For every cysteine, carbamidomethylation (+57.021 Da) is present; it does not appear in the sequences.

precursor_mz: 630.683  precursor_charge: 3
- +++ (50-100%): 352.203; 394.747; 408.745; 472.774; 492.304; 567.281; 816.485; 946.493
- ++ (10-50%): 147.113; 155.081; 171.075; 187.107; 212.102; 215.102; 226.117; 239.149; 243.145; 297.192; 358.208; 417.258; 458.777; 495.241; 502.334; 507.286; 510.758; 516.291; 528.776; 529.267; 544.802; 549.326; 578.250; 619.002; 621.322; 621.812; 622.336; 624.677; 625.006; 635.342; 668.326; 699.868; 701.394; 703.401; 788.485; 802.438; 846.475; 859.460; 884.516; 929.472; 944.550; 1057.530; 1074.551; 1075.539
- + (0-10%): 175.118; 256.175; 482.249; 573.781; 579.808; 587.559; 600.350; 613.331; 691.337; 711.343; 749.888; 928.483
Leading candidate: VRVHGPGIQSGTTNKPNK
Certainty: 0.99
Close rivals: none close
Molecular formula: C80H136N28O25
Matched intensity: 64%
Cleavages seen: 12 of 17
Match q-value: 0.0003
Protein: Filamin-A (FLNA, P21333)
Residues: 1358-1375
Protein's organism: Homo sapiens
Residues the ladder does not order: V1-R2, V3-H4, P6-G7, N14-K15, P16-N17
Explained peaks: 147.11: y1 | 155.08: internal-GP | 212.10: internal-PN | 239.15: b2-NH3 | 243.15: y2-H2O | 256.18: b2 | 352.20: b7++ | 358.21: y3 | 408.75: b8++ | 472.77: b9++ | 492.30: b4 | 507.29: b10-H2O++ | 516.29: b10++ | 528.78: y10-H2O++ | 529.27: y10-NH3++ | 544.80: b11++ | 549.33: b5 | 600.35: y5 | 624.68: parent-H2O+++ | 625.01: parent-NH3+++ | 699.87: y14++ | 701.39: y6 | 703.40: b7 | 788.49: a8 | 802.44: y7 | 816.49: b8 | 859.46: y8 | 928.48: y9-H2O | 929.47: y9-NH3 | 944.55: b9 | 946.49: y9 | 1057.53: y10-NH3 | 1074.55: y10

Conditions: Species of origin: Homo sapiens. Recorded for this sample: material: healthy skin; clinical group: healthy volunteer. Peptides were produced with trypsin as the protease. Spectra were recorded on Q Exactive using HCD fragmentation.